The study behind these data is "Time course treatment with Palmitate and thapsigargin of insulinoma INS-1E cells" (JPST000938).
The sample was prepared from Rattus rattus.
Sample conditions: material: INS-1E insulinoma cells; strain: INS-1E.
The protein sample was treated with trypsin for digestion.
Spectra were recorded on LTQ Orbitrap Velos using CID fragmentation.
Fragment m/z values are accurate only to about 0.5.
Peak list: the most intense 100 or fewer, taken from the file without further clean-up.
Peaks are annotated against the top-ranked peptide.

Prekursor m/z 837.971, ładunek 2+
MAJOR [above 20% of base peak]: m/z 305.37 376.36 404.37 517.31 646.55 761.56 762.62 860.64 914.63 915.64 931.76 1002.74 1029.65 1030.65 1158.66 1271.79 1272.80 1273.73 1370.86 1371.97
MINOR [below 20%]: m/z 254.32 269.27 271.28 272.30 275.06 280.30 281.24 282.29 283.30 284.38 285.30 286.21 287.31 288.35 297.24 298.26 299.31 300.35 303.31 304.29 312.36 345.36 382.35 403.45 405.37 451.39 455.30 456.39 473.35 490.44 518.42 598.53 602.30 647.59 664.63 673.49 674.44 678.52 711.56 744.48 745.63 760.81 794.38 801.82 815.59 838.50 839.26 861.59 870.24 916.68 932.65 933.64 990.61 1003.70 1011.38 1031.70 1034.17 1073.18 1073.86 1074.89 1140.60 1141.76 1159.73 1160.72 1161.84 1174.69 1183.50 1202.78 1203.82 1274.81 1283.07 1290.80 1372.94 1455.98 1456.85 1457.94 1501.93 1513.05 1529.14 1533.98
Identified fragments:
| m/z | ion |
|---|---|
| 288.35 | y2+ |
| 345.36 | y3+ |
| 473.35 | y4+ |
| 602.30 | y5+ |
| 673.49 | y6+ |
| 744.48 | y7+ |
| 815.59 | y8+ |
| 914.63 | y9+ |
| 1029.65 | y10+ |
| 1158.66 | y11+ |
| 1271.79 | y12+ |
| 404.37 | b1+ |
| 646.55 | b3+ |
| 761.56 | b4+ |
| 860.64 | b5+ |
| 931.76 | b6+ |
| 1002.74 | b7+ |
| 1073.86 | b8+ |
| 1202.78 | b9+ |
| 271.28 | y2-NH3+ |
| 455.30 | y4-H2O+ |
| 456.39 | y4-NH3+ |
| 1140.60 | y11-H2O+ |
| 1141.76 | y11-NH3+ |
| 1370.86 | b11-NH3+ |
| 376.36 | a1+ |
| 405.37 | b1+ iso1 |
| 647.59 | b3+ iso1 |
| 674.44 | y6+ iso1 |
| 745.63 | y7+ iso1 |
| 762.62 | b4+ iso1 |
| 861.59 | b5+ iso1 |
| 915.64 | y9+ iso1 |
| 932.65 | b6+ iso1 |
| 1003.70 | b7+ iso1 |
| 1030.65 | y10+ iso1 |
| 1074.89 | b8+ iso1 |
| 1159.73 | y11+ iso1 |
| 1203.82 | b9+ iso1 |
| 1272.80 | y12+ iso1 |
| 1371.97 | b11-NH3+ iso1 |
Peptide call: (itraq8)-VLEDVAAAEQGLR (high, 99%)
Monoisotopic mass: 1673.9255 Da
Intensity explained: 72%
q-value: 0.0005
Stretches of unproven order: L12-R13